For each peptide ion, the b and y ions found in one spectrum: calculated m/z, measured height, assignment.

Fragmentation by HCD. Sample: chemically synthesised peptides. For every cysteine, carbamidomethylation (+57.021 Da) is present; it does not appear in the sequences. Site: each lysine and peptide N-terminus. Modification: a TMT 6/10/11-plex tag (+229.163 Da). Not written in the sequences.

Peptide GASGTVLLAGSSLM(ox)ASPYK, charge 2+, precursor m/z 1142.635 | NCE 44
287.192 29 b1
358.229 32 b2
376.276 63 y1
445.261 22 b3
502.282 34 b4
539.339 12 y2
603.330 100 b5
636.392 67 y3
702.398 93 b6
723.424 18 y4
794.461 7 y5
815.482 72 b7
928.567 26 b8
999.604 10 b9
1056.625 5 b10
1143.657 6 b11

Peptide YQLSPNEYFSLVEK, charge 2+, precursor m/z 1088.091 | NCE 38
376.276 58 y1
393.234 59 b1
505.318 42 y2
521.292 100 b2
604.387 27 y3
634.376 48 b3
717.471 12 y4
721.408 54 b4
804.503 17 y5
932.504 6 b6
951.571 12 y6
1061.547 11 b7
1114.635 6 y7
1224.610 5 b8
1243.677 3 y8
1357.720 2 y9
1371.678 3 b9
1454.773 11 y10
1458.710 3 b10
1541.805 5 y11
1571.794 1 b11
1654.889 1 y12

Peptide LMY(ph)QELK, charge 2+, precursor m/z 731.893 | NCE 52
343.254 100 b1
376.276 31 y1
474.295 41 b2
489.360 11 y2
618.402 4 y3
717.324 8 b3
746.461 1 y4
845.383 4 b4

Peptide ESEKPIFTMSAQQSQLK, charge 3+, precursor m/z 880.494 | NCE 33
359.213 16 b1
376.276 100 y1
466.776 53 b4++
489.360 49 y2
571.845 45 b6++
575.287 24 b3
617.418 37 y3
645.379 55 b7++
695.903 59 b8++
704.450 78 y4
761.423 41 b9++
804.939 61 b10++
805.942 12 y12++
832.509 33 y5
840.458 29 b11++
904.487 43 b12++
932.545 29 b4
960.568 20 y6
968.516 20 b13++
1031.605 18 y7
1118.637 27 y8
1142.682 12 b6
1249.677 12 y9
1350.725 16 y10
1497.793 18 y11
1707.930 14 y13

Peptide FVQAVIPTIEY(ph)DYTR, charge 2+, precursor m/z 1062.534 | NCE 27
175.119 10 y1
377.239 20 b1
439.230 20 y3
476.307 25 b2
604.366 19 b3
675.403 24 b4
774.471 50 b5
797.287 8 y5
887.555 100 b6
926.329 10 y6
1237.514 86 y9
1327.782 6 b10
1350.598 24 y10
1449.666 12 y11
1520.703 10 y12
1685.839 5 b12

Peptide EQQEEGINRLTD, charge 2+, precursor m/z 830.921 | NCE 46
134.045 3 y1
235.092 15 y2
359.213 81 b1
487.271 70 b2
615.330 54 b3
618.321 11 y5
657.336 9 b9++
744.373 70 b4
764.402 4 b11++
788.426 33 y7
873.415 52 b5
917.469 14 y8
930.437 100 b6
1043.521 15 b7
1046.511 8 y9
1157.564 20 b8
1174.570 12 y10
1302.628 7 y11

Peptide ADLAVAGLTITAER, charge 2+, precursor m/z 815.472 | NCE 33
175.119 46 y1
301.207 25 b1
304.162 3 y2
375.199 5 y3
416.234 100 b2
476.246 6 y4
529.318 31 b3
589.330 4 y5
600.355 45 b4
690.378 6 y6
699.424 37 b5
770.461 24 b6
803.462 3 y7
827.482 19 b7
860.484 21 y8
931.521 29 y9
940.567 13 b8
1030.589 17 y10
1041.614 11 b9
1101.626 22 y11
1154.698 2 b10
1214.710 31 y12
1255.746 1 b11
1329.737 11 y13
1455.826 6 b13

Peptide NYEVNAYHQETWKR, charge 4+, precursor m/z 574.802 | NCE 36
175.119 16 y1
266.692 1 y2++
344.213 18 b1
405.226 26 y7+++
410.256 11 y4++
459.581 5 y8+++
474.777 9 y5++
483.260 3 y9+++
507.276 50 b2
521.274 8 y10+++
538.806 46 y6++
607.336 95 y7++
610.799 2 b8++
636.319 100 b3
674.828 1 b9++
688.867 53 y8++
708.030 4 b13+++
724.386 36 y9++
735.387 34 b4
739.349 1 b10++
781.407 42 y10++
819.504 4 y4
830.941 9 y11++
849.430 28 b5
895.463 1 y12++
920.468 23 b6
948.546 5 y5
1076.605 6 y6
1083.531 8 b7
1213.664 2 y7
1220.590 2 b8

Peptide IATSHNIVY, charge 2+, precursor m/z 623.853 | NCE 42
182.081 1 y1
343.254 8 b1
370.219 36 b5++
414.291 10 b2
427.240 56 b6++
483.782 2 b7++
515.339 26 b3
602.371 100 b4
739.430 9 b5
853.473 2 b6

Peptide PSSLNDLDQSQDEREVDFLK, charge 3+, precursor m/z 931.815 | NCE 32
376.276 40 y1
568.337 20 y7++
632.859 100 y8++
636.428 80 y3
843.441 60 b6
861.947 60 y12++
976.002 20 y14++
1071.552 40 b8
1079.509 20 b17++

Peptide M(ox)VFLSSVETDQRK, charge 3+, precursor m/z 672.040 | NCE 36
330.721 100 y3++
376.276 21 y1
377.206 4 b1
438.759 18 y5++
476.274 4 b2
552.814 5 y7++
596.330 5 y8++
623.342 8 b3
639.846 13 y9++
660.435 14 y3
696.388 6 y10++
736.427 6 b4
769.922 15 y11++
819.457 23 y12++
823.459 4 b5
876.510 5 y5
910.491 5 b6
1005.553 5 y6
1191.653 5 y8
1278.685 11 y9
1354.676 5 b10
1391.769 4 y10
1638.836 4 b12